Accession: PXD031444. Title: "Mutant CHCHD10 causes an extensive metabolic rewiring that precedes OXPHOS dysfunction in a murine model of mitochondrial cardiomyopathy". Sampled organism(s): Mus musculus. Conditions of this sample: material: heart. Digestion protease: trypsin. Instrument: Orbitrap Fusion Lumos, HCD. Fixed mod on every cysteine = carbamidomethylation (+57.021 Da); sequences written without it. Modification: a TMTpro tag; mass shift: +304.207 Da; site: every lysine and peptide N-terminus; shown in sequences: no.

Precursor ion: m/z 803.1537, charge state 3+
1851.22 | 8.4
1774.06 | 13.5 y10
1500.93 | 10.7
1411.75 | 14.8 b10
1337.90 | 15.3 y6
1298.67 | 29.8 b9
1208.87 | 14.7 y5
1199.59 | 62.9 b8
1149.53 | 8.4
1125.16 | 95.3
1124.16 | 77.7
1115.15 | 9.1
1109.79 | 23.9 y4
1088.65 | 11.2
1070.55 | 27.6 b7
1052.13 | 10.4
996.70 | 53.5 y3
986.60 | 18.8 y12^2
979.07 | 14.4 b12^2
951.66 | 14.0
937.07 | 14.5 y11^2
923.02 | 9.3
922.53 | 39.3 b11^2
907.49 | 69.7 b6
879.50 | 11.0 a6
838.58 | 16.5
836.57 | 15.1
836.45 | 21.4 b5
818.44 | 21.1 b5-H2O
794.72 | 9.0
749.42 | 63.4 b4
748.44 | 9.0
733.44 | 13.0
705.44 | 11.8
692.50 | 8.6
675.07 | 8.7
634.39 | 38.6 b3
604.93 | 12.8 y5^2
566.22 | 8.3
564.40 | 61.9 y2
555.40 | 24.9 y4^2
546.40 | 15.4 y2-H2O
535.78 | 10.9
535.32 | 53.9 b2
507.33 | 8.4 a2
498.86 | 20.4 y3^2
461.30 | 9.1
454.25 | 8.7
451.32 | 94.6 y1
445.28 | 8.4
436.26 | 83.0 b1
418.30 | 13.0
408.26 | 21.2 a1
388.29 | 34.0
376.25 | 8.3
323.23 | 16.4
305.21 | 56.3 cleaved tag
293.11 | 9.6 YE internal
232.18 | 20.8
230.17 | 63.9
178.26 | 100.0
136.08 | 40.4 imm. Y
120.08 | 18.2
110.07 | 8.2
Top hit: MVVDSAYEVIKLK
How sure: 99%
Protein: L-lactate dehydrogenase B chain (Ldhb, P16125)
Species: Mus musculus
Stretches of unproven order: none